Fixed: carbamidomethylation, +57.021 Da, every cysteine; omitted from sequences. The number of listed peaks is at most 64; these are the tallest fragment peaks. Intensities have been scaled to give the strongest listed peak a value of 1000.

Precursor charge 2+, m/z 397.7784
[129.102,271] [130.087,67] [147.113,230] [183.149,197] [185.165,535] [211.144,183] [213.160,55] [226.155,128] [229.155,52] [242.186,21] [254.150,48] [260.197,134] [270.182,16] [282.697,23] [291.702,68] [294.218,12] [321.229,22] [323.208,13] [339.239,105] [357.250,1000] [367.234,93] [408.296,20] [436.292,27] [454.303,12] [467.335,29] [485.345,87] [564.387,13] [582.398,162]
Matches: {"VLPKPLK": "secure"}
Modified residues: none | Intensity explained: 86% | Cleavages seen: 5 of 6 | Observed mass: 793.542 Da | Residues the ladder does not order: V1-L2
Interpreted peaks: y1-H2O = 129.102, y1-NH3 = 130.087, y1 = 147.113, a2 = 185.165, b4-NH3++ = 211.144, b2 = 213.160, internal-PK = 226.155, y2-H2O = 242.186, y2 = 260.197, y5++ = 291.702, internal-PKP = 323.208, y3-H2O = 339.239, y3 = 357.250, internal-LPKP = 436.292, y4-H2O = 467.335, y4 = 485.345, y5 = 582.398

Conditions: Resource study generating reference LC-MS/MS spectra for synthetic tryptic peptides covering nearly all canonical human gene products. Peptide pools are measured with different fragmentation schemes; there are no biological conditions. Experimental condition: run type: standard. Note that fragmentation was by HCD. Sample: chemically synthesised peptides.